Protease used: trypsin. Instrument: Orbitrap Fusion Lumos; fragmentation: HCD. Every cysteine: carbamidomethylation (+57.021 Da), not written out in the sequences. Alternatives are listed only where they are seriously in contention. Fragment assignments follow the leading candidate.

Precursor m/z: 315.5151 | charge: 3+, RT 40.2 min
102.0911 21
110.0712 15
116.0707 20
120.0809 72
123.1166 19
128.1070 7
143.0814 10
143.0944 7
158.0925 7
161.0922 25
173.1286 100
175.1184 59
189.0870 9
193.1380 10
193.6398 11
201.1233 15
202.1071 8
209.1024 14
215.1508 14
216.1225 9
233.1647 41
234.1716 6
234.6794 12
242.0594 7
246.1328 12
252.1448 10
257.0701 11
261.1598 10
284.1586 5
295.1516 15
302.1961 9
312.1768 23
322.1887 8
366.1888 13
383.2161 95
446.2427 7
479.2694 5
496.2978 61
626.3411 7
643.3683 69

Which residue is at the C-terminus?
Arginine, i.e. R.

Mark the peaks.
175.1184 y1
312.1768 y2
383.2161 y3
496.2978 y4
643.3683 y5
322.1887 y5++
189.0870 b2
158.0925 y1-NH3
295.1516 y2-NH3
366.1888 y3-NH3
479.2694 y4-NH3
626.3411 y5-NH3
284.1586 b3-H2O
161.0922 a2
173.1286 internal SI-CO
201.1233 internal SI
209.1024 internal AH
233.1647 internal IF-CO
261.1598 internal IF
110.0712 imm H
120.0809 imm F

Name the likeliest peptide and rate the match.
1) TSIFIAHR: high

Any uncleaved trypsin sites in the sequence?
There are none.

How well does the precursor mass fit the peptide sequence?
The calculated m/z comes out at 315.5153, for an error of -0.5 ppm.

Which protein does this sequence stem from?
Iron-sulfur clusters transporter ABCB7, mitochondrial (Abcb7, Q61102), residues 659 to 666.